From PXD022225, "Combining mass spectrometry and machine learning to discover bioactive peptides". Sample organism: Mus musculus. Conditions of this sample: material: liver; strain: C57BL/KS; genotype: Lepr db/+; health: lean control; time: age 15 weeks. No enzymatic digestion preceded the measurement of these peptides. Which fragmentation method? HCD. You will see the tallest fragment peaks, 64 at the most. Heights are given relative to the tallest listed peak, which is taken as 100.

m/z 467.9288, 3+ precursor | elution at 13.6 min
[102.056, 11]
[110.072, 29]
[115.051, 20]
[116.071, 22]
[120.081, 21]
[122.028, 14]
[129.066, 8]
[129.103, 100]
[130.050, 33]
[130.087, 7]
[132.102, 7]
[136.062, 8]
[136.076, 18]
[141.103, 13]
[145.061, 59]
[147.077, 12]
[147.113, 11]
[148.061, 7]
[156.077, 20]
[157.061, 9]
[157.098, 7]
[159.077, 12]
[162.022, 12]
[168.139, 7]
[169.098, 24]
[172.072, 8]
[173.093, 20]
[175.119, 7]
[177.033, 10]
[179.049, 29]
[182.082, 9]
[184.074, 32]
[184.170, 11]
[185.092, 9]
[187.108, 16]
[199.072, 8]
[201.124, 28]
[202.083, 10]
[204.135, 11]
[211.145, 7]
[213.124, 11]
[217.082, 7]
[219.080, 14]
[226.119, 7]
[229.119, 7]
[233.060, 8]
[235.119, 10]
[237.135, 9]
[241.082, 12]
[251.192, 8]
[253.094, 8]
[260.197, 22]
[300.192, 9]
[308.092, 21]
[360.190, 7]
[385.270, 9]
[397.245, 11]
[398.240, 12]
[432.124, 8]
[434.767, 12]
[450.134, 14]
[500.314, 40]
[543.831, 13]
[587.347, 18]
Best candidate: GGNSSPSAKDIKKI (prob. 90%)
Elemental formula: C59H104N18O21
Calculated mass: 1400.7623 Da
Intensity explained: 14%
Backbone bonds with an ion: 7 of 13
Precursor neutral mass: 1400.765 Da
Fragment ions: 132.102 [y1] | 260.197 [y2] | 251.192 [y4^2] | 500.314 [y9^2] | 543.831 [y10^2] | 587.347 [y11^2] | 115.051 [b2] | 300.192 [y5-NH3^2]